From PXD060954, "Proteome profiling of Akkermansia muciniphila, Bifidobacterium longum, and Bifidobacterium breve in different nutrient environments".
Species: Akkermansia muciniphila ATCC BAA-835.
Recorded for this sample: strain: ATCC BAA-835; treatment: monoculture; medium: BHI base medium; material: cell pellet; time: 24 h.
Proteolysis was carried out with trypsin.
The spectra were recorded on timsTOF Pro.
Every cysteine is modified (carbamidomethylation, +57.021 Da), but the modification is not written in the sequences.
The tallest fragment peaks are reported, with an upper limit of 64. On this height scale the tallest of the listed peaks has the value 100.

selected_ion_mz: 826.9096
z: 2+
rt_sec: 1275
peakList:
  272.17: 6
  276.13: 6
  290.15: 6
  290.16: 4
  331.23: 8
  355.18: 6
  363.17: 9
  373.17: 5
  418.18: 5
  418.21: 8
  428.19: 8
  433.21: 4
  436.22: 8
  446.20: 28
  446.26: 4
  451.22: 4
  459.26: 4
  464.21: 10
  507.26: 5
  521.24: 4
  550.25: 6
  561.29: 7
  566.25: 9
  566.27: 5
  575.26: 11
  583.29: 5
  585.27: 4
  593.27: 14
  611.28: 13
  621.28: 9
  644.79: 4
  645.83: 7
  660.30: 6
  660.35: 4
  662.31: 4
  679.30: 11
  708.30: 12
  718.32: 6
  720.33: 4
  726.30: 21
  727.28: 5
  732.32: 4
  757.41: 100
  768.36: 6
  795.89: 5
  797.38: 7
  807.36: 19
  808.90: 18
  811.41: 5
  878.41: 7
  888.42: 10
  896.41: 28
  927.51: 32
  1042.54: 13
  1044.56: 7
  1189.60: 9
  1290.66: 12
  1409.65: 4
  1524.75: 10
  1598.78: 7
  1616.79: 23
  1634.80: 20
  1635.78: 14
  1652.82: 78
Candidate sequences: {"AGFSTFDVAPVDDALK": "99%"}
Modified residues: none
Formula: C75H113N17O25
Monoisotopic mass: 1651.8094 Da
Precursor error: -2.8 ppm
Matched intensity: 63%
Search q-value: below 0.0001
Taxon: Akkermansia muciniphila
Observed mass: 1651.805 Da
Order not fixed by the main ion series: A1-G2, V8-A9, A14-K16
Marked peaks: {"y3": 331.23, "y4": 446.26, "y5": 561.29, "y6": 660.35, "y7": 757.41, "y9": 927.51, "y10": 1042.54, "y11": 1189.60, "y12": 1290.66, "y12²⁺": 645.83, "y14": 1524.75, "b3": 276.13, "b4": 363.17, "b5": 464.21, "b6": 611.28, "b7": 726.30, "b9": 896.41, "y8-NH3": 811.41, "b5-H2O": 446.20, "b6-H2O": 593.27, "b7-H2O": 708.30, "b8-H2O": 807.36, "b9-H2O": 878.41, "a5": 436.22, "parent": 1652.82, "FDVA internal": 433.21}